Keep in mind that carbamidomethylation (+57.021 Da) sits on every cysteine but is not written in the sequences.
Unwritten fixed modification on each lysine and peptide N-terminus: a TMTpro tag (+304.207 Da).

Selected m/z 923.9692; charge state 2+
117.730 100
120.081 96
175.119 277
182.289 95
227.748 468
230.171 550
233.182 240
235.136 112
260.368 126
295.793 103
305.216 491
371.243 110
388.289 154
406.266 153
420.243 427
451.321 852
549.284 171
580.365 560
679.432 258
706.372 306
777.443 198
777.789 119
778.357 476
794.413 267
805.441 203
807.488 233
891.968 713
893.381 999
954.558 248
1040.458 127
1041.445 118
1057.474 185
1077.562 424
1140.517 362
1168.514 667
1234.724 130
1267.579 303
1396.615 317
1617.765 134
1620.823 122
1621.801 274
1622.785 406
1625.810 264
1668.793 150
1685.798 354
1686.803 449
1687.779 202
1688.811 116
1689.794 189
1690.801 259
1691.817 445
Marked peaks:
451.321,y1 +K
580.365,y2 +E
679.432,y3 +V
807.488,y4 +Q
954.558,y5 +F
420.243,b1 +D
549.284,b2 +E
778.357,b4 +ND
893.381,b5 +D
1040.458,b6 +F
1168.514,b7 +Q
1267.579,b8 +V
1396.615,b9 +E
1140.517,a7
120.081,imm(F)
305.216,cleaved tag
Peptide: DENDDFQVEK [very strong, 99%]
Mass error: -0.2 ppm | Explained intensity: 44% | Bond coverage: 8 of 9 | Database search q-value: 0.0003 | Protein match: Fanconi anemia group J protein (BRIP1, Q9BX63) | Organism: Homo sapiens | Measured neutral mass: 1845.924 Da

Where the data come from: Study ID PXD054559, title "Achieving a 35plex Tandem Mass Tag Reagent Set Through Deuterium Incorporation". The material is from Homo sapiens. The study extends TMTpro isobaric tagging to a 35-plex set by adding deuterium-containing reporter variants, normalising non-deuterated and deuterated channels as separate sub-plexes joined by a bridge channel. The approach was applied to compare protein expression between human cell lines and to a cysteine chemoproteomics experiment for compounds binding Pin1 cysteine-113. Conditions of this sample: material: cells. The protease here was trypsin. How were the ions fragmented? By HCD.